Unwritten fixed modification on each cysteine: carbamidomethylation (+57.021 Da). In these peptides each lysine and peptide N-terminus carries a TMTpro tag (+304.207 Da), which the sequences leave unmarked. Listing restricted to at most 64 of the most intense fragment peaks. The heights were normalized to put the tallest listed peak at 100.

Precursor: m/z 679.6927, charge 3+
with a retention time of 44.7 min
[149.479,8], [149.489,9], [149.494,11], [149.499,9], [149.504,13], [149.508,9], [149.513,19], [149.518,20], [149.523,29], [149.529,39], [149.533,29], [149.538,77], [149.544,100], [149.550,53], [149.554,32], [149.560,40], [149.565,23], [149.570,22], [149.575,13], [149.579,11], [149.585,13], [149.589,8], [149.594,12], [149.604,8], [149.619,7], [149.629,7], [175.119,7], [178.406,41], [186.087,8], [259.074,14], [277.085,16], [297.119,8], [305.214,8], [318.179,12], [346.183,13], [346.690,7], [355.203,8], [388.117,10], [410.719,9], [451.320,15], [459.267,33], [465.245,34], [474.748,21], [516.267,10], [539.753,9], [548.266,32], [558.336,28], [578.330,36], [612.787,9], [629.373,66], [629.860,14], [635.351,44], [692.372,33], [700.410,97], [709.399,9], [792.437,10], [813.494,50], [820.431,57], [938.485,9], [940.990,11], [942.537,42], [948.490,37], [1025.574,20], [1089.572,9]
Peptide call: CLGGQQM(ox)ELAAVINGR - confident
Elemental formula: C78[13C]7H146N24[15N]2O27S2
Calculated mass: 2036.0468 Da
Precursor mass error: +4.7 ppm
Explained intensity: 41%
Neutral mass: 2036.056 Da
Peptide ends: one end was not made by the enzyme
Fragment matches:
mz,ion
175.119,y1
346.183,y3
459.267,y4
558.336,y5
629.373,y6
700.410,y7
813.494,y8
942.537,y9
1089.572,y10
465.245,b1
578.330,b2
635.351,b3
692.372,b4
820.431,b5
948.490,b6
1025.574,y10-CH4SO
792.437,a5
305.214,whole tag

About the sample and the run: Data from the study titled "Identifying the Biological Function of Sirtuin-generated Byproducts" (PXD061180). Derived from Homo sapiens. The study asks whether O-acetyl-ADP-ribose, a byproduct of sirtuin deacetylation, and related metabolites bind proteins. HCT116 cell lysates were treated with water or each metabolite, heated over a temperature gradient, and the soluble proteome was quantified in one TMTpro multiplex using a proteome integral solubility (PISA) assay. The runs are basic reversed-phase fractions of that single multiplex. Experimental condition: strain: HCT116; material: cell lysate; extract: soluble fraction after 48-58 °C heat gradient; multiplexed treatments: water control, O-acetyl-ADP-ribose, ADP-ribose, nicotinamide, NAD, AMP (1 mM each). Enzyme used for proteolysis: trypsin. Run on Orbitrap Fusion Lumos, fragmented with HCD.